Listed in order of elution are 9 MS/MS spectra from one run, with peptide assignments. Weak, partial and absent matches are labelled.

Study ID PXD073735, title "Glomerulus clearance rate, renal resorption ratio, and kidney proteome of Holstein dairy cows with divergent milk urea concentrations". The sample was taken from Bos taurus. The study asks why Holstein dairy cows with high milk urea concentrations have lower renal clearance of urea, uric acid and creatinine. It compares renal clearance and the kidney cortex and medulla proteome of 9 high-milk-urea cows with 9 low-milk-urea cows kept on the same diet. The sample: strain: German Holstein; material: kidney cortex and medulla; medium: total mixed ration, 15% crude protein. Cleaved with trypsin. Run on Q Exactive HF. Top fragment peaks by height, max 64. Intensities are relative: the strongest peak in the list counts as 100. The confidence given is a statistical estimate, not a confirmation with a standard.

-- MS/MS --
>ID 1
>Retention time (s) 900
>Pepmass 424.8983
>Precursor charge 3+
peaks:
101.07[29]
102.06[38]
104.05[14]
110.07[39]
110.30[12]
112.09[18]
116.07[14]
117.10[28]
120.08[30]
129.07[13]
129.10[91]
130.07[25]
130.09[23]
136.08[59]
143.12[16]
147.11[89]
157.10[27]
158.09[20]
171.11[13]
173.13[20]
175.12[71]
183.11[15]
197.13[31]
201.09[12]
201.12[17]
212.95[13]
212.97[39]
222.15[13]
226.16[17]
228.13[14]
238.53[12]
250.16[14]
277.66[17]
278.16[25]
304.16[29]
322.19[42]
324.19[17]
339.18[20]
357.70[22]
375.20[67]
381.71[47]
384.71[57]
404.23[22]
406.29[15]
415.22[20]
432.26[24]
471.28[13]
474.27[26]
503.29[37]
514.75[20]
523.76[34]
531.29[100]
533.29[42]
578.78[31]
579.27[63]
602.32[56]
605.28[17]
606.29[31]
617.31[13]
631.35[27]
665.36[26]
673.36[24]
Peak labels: 175.12 = y1, 304.16 = y2, 375.20 = y3, 474.27 = y4, 531.29 = y5, 602.32 = y6, 673.36 = y7, 471.28 = b3, 158.09 = y1-NH3, 228.13 = int. AGV, 102.06 = imm(E), 112.09 = imm(R-NH3)
Sequences that fit:
1. RKWEAAGVAER	99%
Calculated mass: 1271.6735 Da

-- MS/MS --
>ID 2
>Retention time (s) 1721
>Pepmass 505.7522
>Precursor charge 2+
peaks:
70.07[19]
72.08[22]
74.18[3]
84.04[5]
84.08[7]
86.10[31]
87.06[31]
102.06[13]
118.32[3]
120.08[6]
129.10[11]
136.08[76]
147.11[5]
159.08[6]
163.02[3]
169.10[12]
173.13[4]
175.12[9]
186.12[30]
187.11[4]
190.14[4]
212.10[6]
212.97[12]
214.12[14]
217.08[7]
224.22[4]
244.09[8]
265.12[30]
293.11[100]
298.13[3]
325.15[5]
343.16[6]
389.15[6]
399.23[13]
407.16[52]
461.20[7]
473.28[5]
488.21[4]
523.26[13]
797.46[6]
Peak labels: nothing assigned
Sequences that fit: none found

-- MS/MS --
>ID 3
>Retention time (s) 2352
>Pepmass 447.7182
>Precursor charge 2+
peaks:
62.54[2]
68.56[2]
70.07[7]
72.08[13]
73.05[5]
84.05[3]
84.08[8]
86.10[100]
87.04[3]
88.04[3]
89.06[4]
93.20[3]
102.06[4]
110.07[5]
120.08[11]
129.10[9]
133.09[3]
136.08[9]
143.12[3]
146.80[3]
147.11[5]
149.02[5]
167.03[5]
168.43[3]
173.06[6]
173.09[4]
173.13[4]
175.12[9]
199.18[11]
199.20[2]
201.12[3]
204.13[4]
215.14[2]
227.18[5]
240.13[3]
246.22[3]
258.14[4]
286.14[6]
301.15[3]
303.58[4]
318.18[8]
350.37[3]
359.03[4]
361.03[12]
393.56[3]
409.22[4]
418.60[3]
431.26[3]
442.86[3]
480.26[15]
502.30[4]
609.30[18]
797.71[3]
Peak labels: 175.12 = y1, 409.22 = y3, 480.26 = y4, 609.30 = y5, 173.06 = b2, 286.14 = b3, 88.04 = a1, 258.14 = a3, 84.05 = imm(E-H2O), 86.10 = imm(L/I), 102.06 = imm(E), 120.08 = imm(F)
Sequences that fit:
1. DGLEASFR	75%

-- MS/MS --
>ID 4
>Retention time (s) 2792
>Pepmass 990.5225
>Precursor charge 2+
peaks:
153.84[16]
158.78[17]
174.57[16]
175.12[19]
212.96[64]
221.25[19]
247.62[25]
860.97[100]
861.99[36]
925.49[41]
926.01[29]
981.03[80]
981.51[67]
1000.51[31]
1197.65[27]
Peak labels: nothing assigned
Sequences that fit: unassigned

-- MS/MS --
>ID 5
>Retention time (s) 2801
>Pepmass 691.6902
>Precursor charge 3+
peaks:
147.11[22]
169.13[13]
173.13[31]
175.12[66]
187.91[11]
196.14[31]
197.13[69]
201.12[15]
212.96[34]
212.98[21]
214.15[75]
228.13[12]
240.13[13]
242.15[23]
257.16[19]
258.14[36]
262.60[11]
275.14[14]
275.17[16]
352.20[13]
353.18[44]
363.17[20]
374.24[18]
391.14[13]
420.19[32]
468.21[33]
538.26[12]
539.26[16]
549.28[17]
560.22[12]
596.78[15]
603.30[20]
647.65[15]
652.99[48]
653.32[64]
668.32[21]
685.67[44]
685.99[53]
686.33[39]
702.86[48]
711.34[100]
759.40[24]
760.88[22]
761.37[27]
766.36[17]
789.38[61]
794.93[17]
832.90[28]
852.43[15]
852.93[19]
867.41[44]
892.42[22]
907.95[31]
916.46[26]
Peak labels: 147.11 = y1, 275.17 = y2, 374.24 = y3, 702.86 = y12^2, 759.40 = y13^2, 794.93 = y14^2, 852.43 = y15^2, 916.46 = y16^2, 242.15 = b2, 257.16 = y2-H2O, 258.14 = y2-NH3, 907.95 = y16-NH3^2, 352.20 = b3-H2O, 353.18 = b3-NH3, 468.21 = b4-NH3, 538.26 = b5-H2O, 766.36 = b7-H2O, 214.15 = a2
Sequences that fit:
1. QIQDAIDMEKSQQALVQK	90%
Calculated mass: 2072.0572 Da

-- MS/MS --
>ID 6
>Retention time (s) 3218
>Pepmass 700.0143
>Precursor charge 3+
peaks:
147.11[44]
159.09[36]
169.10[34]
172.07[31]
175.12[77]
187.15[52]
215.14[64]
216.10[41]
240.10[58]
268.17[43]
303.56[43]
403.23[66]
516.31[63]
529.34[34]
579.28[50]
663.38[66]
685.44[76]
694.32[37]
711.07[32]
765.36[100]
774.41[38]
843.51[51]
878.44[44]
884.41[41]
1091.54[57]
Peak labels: nothing assigned
Sequences that fit: unassigned

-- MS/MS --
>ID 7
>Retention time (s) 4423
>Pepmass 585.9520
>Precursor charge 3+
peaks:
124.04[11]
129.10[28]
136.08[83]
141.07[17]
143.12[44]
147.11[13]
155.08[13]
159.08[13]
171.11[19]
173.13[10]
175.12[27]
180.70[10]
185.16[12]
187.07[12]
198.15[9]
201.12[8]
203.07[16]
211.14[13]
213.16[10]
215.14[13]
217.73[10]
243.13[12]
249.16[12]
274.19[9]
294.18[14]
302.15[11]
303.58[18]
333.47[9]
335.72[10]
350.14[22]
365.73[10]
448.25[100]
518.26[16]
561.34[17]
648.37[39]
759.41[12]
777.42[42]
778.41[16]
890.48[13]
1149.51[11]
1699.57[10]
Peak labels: nothing assigned
Sequences that fit: no reliable match

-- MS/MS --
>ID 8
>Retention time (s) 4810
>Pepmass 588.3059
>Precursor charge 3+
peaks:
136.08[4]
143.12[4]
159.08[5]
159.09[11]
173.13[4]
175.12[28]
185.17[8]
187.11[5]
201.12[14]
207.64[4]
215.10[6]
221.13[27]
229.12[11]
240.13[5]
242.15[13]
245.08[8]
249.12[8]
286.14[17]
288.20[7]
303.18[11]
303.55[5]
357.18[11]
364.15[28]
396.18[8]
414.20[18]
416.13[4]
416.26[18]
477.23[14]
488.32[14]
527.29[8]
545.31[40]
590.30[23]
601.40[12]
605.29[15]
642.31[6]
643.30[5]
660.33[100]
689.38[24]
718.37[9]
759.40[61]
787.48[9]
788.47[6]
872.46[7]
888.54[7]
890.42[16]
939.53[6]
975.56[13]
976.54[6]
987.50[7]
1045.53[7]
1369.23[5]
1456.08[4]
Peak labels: nothing assigned
Sequences that fit: no confident match
A peptide near this m/z would explain some peaks: TFDIQLGDIVDEIQR (3+, m/z 587.97): 175.12 = y1, 249.12 = b2, 303.18 = y2, 364.15 = b3, 416.26 = y3, 477.23 = b4, 545.31 = y4, 605.29 = b5, 660.33 = y5, 718.37 = b6, 759.40 = y6, 890.42 = b8, 987.50 = y8

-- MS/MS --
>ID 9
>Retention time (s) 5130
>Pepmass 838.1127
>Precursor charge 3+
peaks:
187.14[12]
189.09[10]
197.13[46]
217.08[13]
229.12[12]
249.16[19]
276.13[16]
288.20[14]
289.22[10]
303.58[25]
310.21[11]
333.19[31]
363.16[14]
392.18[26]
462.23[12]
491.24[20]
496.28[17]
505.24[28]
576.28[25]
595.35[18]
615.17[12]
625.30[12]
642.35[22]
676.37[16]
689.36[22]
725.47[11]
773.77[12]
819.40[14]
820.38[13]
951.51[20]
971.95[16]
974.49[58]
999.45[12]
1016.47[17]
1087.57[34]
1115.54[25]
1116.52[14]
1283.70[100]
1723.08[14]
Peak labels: nothing assigned
Sequences that fit: unassigned